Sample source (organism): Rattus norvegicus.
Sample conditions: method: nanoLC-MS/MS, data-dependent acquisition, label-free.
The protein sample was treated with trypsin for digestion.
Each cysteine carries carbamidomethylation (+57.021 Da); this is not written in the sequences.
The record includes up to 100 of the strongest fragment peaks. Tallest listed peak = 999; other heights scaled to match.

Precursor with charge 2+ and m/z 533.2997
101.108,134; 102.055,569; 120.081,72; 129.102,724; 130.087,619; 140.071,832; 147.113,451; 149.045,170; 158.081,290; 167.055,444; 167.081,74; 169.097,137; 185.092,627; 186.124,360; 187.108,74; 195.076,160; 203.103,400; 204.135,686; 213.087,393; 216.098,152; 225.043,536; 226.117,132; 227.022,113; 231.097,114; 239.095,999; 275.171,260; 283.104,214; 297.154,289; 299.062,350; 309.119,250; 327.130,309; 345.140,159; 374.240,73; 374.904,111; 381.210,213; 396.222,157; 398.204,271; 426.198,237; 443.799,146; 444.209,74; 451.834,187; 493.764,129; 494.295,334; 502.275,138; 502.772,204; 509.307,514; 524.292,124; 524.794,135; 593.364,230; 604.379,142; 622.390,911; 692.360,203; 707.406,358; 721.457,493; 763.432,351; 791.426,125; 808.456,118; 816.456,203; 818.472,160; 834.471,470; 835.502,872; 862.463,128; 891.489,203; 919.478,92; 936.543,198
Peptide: not identified
Observed mass: 1064.585 Da